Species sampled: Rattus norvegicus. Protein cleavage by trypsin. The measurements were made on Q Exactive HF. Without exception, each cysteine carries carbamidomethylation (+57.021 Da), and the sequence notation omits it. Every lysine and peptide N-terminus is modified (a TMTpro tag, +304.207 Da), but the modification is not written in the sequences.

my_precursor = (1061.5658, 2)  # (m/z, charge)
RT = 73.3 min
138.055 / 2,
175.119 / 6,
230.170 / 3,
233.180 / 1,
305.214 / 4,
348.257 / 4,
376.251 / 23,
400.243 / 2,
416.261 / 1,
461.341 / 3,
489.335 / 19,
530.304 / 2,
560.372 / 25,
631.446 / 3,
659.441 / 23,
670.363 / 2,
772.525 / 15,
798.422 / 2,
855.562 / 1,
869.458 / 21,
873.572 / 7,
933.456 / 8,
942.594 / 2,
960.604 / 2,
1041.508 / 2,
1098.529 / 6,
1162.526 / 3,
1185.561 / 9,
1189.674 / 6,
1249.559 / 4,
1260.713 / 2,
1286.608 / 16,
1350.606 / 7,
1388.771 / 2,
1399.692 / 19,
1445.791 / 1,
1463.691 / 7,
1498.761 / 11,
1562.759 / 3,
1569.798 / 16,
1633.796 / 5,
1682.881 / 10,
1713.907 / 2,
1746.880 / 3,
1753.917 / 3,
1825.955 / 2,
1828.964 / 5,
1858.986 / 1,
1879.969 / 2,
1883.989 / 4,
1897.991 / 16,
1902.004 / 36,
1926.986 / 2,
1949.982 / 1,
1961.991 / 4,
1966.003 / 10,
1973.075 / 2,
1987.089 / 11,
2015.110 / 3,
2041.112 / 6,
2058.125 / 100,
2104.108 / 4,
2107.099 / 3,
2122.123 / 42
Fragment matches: 175.12 y1; 416.26 y4; 530.30 y5; 933.46 y9; 1162.53 y12; 1249.56 y13; 1350.61 y14; 1463.69 y15; 1562.76 y16; 1633.80 y17; 1746.88 y18; 376.25 b1; 489.34 b2; 560.37 b3; 659.44 b4; 772.53 b5; 873.57 b6; 960.60 b7; 1189.67 b10; 1260.71 b11; 1388.77 b12; 1445.79 b13; 670.36 y7-CH4SO; 798.42 y8-CH4SO; 869.46 y9-CH4SO; 1041.51 y11-CH4SO; 1098.53 y12-CH4SO; 1185.56 y13-CH4SO; 1286.61 y14-CH4SO; 1399.69 y15-CH4SO; 1498.76 y16-CH4SO; 1569.80 y17-CH4SO; 1682.88 y18-CH4SO; 855.56 b6-H2O; 942.59 b7-H2O; 1713.91 b16-CH4SO; 348.26 a1; 461.34 a2; 631.45 a4; 2122.12 prec; 305.21 tag ion
Putative peptide: AIAVLTSGGDAQGM(+15.99)NAAVR
Est. probability: 0.99
Modified residues: oxidation on M14; Chemical formula: C82[13C]7H153N25[15N]2O30S; Precursor error: -0.1 ppm; Cleavages seen: 14 of 18; Protein: ATP-dependent 6-phosphofructokinase (Pfkm, A0A0G2KBC7); Residues: 88-106; Protein's organism: Rattus norvegicus; Measured neutral mass: 2121.117 Da; Residues whose order the peaks leave open: G8-D10, A16-V18